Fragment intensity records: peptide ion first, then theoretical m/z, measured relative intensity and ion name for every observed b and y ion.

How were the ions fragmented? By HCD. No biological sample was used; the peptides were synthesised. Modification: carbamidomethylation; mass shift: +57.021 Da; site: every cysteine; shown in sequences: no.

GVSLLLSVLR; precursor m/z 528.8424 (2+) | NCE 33
  157.10 : 1 b2
  175.12 : 12 y1
  244.13 : 32 b3
  288.20 : 8 y2
  294.20 : 1 y5++
  350.74 : 2 y6++
  357.21 : 17 b4
  387.27 : 12 y3
  407.28 : 1 y7++
  470.30 : 2 b5
  587.39 : 25 y5
  670.41 : 1 b7
  700.47 : 37 y6
  813.56 : 100 y7

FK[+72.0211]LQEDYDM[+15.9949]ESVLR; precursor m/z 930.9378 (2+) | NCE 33
  175.12 : 18 y1
  288.20 : 9 y2
  348.19 : 100 b2
  387.27 : 6 y3
  461.28 : 31 b3
  474.30 : 15 y4
  589.33 : 2 b4
  603.35 : 6 y5
  750.38 : 12 y6
  865.41 : 7 y7
  1028.47 : 14 y8
  1143.50 : 17 y9
  1272.54 : 27 y10
  1400.60 : 19 y11
  1513.68 : 27 y12

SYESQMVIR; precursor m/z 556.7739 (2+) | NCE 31
  175.12 : 30 y1
  251.10 : 52 b2
  259.66 : 1 y4++
  288.20 : 27 y2
  323.69 : 1 y5++
  367.20 : 2 y6++
  380.15 : 7 b3
  387.27 : 13 y3
  467.18 : 2 b4
  518.31 : 23 y4
  595.24 : 1 b5
  646.37 : 20 y5
  726.28 : 1 b6
  733.40 : 81 y6
  825.34 : 1 b7
  862.45 : 100 y7
  938.43 : 1 b8
  1025.51 : 1 y8

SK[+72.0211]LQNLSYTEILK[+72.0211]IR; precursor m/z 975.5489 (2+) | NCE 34
  175.12 : 27 y1
  288.16 : 67 b2
  288.20 : 15 y2
  401.24 : 25 b3
  488.32 : 15 y3
  601.40 : 15 y4
  643.34 : 5 b5
  711.40 : 3 y11++
  714.49 : 14 y5
  756.43 : 6 b6
  843.53 : 10 y6
  944.58 : 28 y7
  1107.64 : 34 y8
  1194.67 : 100 y9
  1236.61 : 5 b10
  1307.76 : 33 y10
  1421.80 : 45 y11
  1549.86 : 29 y12
  1662.89 : 24 b13
  1662.94 : 24 y13

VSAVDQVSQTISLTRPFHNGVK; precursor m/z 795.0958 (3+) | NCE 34
  147.11 : 58 y1
  187.11 : 16 b2
  246.18 : 28 y2
  258.14 : 52 b3
  357.21 : 33 b4
  417.25 : 20 y4
  472.24 : 11 b5
  554.30 : 13 y5
  798.43 : 19 y7
  799.44 : 23 y14++
  842.96 : 90 y15++
  892.49 : 53 y16++
  915.49 : 17 b17++
  956.52 : 20 y17++
  1014.04 : 100 y18++
  1055.57 : 18 y9
  1063.57 : 21 y19++
  1099.09 : 24 y20++
  1255.69 : 28 y11

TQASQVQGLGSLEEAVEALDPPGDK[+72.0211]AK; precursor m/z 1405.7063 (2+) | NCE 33
  230.11 : 7 b2
  301.15 : 3 b3
  388.18 : 3 b4
  418.27 : 6 y3
  615.31 : 3 b6
  687.37 : 11 y6
  784.42 : 100 y7
  1083.57 : 3 y10

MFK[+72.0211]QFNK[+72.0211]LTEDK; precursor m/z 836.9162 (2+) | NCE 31
  147.11 : 37 y1
  262.14 : 58 y2
  279.12 : 21 b2
  391.18 : 21 y3
  434.70 : 2 b6++
  479.23 : 97 b3
  492.23 : 74 y4
  534.76 : 3 b7++
  605.31 : 46 y5
  607.29 : 5 b4
  697.86 : 18 y10++
  754.36 : 4 b5
  771.40 : 8 y11++
  805.43 : 28 y6
  868.40 : 2 b6
  919.47 : 47 y7
  1066.54 : 100 y8
  1068.52 : 12 b7
  1181.60 : 2 b8
  1194.60 : 57 y9
  1282.65 : 2 b9
  1394.72 : 31 y10
  1526.72 : 2 b11
  1541.78 : 4 y11

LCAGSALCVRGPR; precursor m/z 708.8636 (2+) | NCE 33
  175.12 : 4 y1
  274.12 : 2 b2
  345.16 : 13 b3
  372.70 : 1 y6++
  402.18 : 2 b4
  489.21 : 18 b5
  536.79 : 1 y10++
  560.25 : 3 b6
  673.33 : 8 b7
  744.39 : 100 y6
  1072.57 : 5 y10

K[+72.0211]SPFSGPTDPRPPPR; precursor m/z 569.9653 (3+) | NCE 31
  175.12 : 14 y1
  193.11 : 1 b3++
  233.64 : 1 y4++
  272.17 : 20 y2
  288.16 : 16 b2
  311.69 : 1 y5++
  360.22 : 100 y6++
  369.22 : 1 y3
  385.21 : 2 b3
  466.28 : 8 y4
  495.23 : 1 b9++
  516.78 : 1 y9++
  532.28 : 1 b4
  545.29 : 9 y10++
  588.81 : 12 y11++
  619.31 : 1 b5
  662.34 : 4 y12++
  670.34 : 1 b12++
  710.87 : 36 y13++
  719.43 : 29 y6
  754.39 : 3 y14++
  767.39 : 1 b14++
  989.46 : 1 b9
  1176.61 : 1 y11

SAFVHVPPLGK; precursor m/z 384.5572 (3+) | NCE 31
  147.11 : 27 y1
  159.08 : 42 b2
  204.13 : 32 y2
  256.17 : 17 y5++
  271.64 : 3 b5++
  306.14 : 8 b3
  317.22 : 5 y3
  321.17 : 3 b6++
  369.70 : 3 b7++
  374.23 : 59 y7++
  405.21 : 5 b4
  414.27 : 33 y4
  423.76 : 9 y8++
  497.30 : 42 y9++
  503.28 : 1 b10++
  511.32 : 100 y5
  532.82 : 19 y10++
  542.27 : 17 b5
  610.39 : 21 y6
  641.34 : 1 b6
  747.45 : 13 y7
  846.52 : 3 y8

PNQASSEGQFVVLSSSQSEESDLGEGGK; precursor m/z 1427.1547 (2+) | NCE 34
  212.10 : 37 b2
  261.16 : 71 y3
  340.16 : 98 b3
  411.20 : 58 b4
  447.22 : 74 y5
  560.30 : 81 y6
  675.33 : 39 y7
  762.36 : 49 y8
  899.39 : 53 b9
  1020.45 : 46 y10
  1046.45 : 51 b10
  1107.48 : 66 y11
  1145.52 : 44 b11
  1322.57 : 50 y13
  1496.63 : 100 y15

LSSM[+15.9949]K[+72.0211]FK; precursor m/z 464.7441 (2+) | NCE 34
  147.11 : 54 y1
  201.12 : 39 b2
  294.18 : 28 y2
  364.69 : 9 y5++
  435.19 : 16 b4
  494.30 : 39 y3
  641.33 : 13 y4
  728.36 : 64 y5
  815.40 : 100 y6